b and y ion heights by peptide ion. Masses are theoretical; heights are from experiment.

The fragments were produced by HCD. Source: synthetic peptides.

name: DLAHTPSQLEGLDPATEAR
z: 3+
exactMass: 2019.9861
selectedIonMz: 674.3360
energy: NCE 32
mzs: [1377.664,1171.595,1149.553,1092.532,1058.511,963.489,929.469,861.426,850.405,759.363,722.347,644.336,635.315,575.280,547.283,546.770,538.262,482.248,476.246,465.238,425.706,380.185,375.199,322.672,300.155,246.156,229.118,219.111,175.119]
intensities: [3,1,22,5,10,6,15,13,32,28,7,100,3,11,10,8,14,4,14,2,5,12,10,20,5,80,32,2,51]
label: ["b13","y11","b11","b10","y10","b9","y9","y16++","b8","y7","b7","y6","b6","b11++","y5","b10++","b5","b9++","y4","y9++","b8++","y7++","y3","y6++","b3","y2","b2","b4++","y1"]

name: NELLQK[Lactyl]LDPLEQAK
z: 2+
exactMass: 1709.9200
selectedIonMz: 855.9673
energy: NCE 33
mzs: [1467.842,1354.758,1241.674,1113.615,1026.547,913.499,911.520,800.415,798.436,747.396,685.388,677.882,621.340,598.320,588.335,475.251,470.261,357.177,346.208,244.093,218.150,147.113]
intensities: [4,19,17,31,1,29,2,30,6,2,100,1,2,3,2,13,12,71,11,66,8,6]
label: ["y12","y11","y10","y9","b8","y8","b7","y7","b6","b12++","y6","y11++","y10++","b5","y5","y4","b4","b3","y3","b2","y2","y1"]

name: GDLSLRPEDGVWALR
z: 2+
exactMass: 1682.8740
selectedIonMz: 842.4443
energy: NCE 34
mzs: [1509.770,1396.686,1325.648,1139.569,1042.532,1040.501,983.479,945.479,868.452,816.436,756.420,701.409,698.846,663.328,656.362,642.357,570.288,545.319,521.769,486.256,373.172,359.240,288.203,286.140,175.119]
intensities: [7,10,7,17,50,5,43,2,6,8,100,47,4,3,2,12,2,2,3,2,6,2,4,5,33]
label: ["b14","b13","b12","b11","y9","b10","b9","y8","b8","y7","y13++","y6","b13++","b12++","y11++","b6","b11++","y4","y9++","b5","b4","y3","y2","b3","y1"]

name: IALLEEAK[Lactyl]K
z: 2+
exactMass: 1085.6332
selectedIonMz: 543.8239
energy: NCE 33
mzs: [973.556,902.519,789.435,676.351,547.309,451.763,418.266,411.297,395.221,347.229,298.213,185.128,147.113]
intensities: [57,80,95,100,38,2,31,2,5,35,39,100,45]
label: ["y8","y7","y6","y5","y4","y7++","y3","b4","y6++","y2","b3","b2","y1"]

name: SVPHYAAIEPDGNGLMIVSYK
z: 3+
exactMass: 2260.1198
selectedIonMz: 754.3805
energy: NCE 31
mzs: [1422.693,1351.628,1293.651,1196.598,1180.563,1081.571,1065.536,1058.014,968.484,910.507,853.485,839.441,839.429,740.401,726.357,647.329,619.296,609.361,496.277,421.219,397.208,310.176,199.108,187.108,147.113]
intensities: [3,13,30,19,18,33,3,8,41,48,26,48,48,29,71,48,12,36,61,35,58,24,32,53,100]
label: ["y13","b13","y12","y11","b11","y10","b10","b20++","b9","y8","y7","b8","y16++","y6","b7","y12++","b12++","y5","y4","b4","y3","y2","y3++","b2","y1"]

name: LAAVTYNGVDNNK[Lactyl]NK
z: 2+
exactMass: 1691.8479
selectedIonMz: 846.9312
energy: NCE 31
mzs: [1074.517,1004.505,960.474,903.453,804.385,754.871,689.358,619.345,575.315,461.272,456.282,355.234,261.156,256.166,185.128,147.113]
intensities: [3,2,42,3,37,19,11,6,11,13,10,10,12,100,87,21]
label: ["y9","b10","y8","y7","y6","y13++","y5","b6","y4","y3","b5","b4","y2","b3","b2","y1"]

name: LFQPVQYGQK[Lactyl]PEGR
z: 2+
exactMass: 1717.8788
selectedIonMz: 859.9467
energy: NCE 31
mzs: [1330.675,1261.658,1233.622,1134.554,1006.495,876.461,843.432,744.380,729.870,679.859,665.841,658.352,631.332,585.340,458.236,389.218,261.160,232.140,175.119]
intensities: [62,4,5,8,25,2,100,3,2,3,19,13,8,4,47,22,36,17,43]
label: ["y11","b10","y10","y9","y8","b7","y7","b12++","y12++","b11++","y11++","y5","b10++","b5","y4","b3","b2","y2","y1"]